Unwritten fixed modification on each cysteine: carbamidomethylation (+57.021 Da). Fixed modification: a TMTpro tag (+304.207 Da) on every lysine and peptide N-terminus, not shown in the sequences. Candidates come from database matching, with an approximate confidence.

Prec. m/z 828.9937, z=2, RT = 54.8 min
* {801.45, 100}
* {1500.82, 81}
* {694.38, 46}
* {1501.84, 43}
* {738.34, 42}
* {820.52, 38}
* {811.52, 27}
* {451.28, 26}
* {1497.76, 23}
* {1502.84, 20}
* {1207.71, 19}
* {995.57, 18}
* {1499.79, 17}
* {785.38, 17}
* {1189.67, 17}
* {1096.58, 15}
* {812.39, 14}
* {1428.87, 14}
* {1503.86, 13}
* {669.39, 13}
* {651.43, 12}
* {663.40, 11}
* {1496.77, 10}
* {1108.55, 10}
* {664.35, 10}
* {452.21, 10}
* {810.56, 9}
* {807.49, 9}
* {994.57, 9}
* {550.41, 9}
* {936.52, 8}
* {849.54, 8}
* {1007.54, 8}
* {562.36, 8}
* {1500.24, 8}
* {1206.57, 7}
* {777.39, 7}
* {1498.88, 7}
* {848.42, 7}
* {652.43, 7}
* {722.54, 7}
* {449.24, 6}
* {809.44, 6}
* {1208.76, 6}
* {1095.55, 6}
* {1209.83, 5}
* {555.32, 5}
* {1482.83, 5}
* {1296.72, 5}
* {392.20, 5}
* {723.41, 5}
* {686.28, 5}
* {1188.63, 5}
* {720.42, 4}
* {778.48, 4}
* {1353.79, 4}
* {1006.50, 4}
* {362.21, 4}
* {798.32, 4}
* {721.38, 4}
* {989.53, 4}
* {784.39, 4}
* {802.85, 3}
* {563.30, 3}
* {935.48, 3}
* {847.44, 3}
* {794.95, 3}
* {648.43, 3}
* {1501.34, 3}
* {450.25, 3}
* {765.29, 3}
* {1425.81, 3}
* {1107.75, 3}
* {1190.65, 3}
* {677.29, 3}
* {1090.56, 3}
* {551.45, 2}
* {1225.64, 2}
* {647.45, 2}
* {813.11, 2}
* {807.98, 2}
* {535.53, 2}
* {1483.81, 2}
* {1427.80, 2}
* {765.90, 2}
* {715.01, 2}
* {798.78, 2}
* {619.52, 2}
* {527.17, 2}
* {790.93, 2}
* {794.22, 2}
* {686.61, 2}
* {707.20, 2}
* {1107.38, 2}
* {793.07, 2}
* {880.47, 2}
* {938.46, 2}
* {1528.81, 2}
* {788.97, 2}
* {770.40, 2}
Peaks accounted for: {"451.28": "y1", "550.41": "y2", "651.43": "y3", "722.54": "y4", "809.44": "y5", "880.47": "y6", "994.57": "y8", "1095.55": "y9", "362.21": "b1", "449.24": "b2", "562.36": "b3", "663.40": "b4", "720.42": "b5", "777.39": "b6", "848.42": "b7", "935.48": "b8", "1006.50": "b9", "1107.75": "b10", "1206.57": "b11", "1188.63": "b11-H2O", "452.21": "y1 13C", "551.45": "y2 13C", "563.30": "b3 13C", "652.43": "y3 13C", "778.48": "b6 13C"}
Best match: GSLTGGASATVK (90%)
Elemental formula: C59[13C]14H127N15[15N]4O23; Calculated monoisotopic mass: 1655.9703 Da; Precursor mass error: +1.5 ppm; Bond coverage: 11 of 11; Protein: DNA-binding protein HU 2 (KY5_5733, A0A291QGC7); Residues: 107-118; Protein's organism: Streptomyces formicae; Residues whose order the peaks leave open: none

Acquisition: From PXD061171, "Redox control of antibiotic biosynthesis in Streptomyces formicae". The sample derives from Streptomyces formicae. Experimental condition: material: whole-cell biomass; medium: SFM agar; time: 5 days growth. Proteolysis: trypsin. Precursors were fragmented using CID; instrument: Orbitrap Eclipse. Fragment m/z values are accurate only to about 0.5.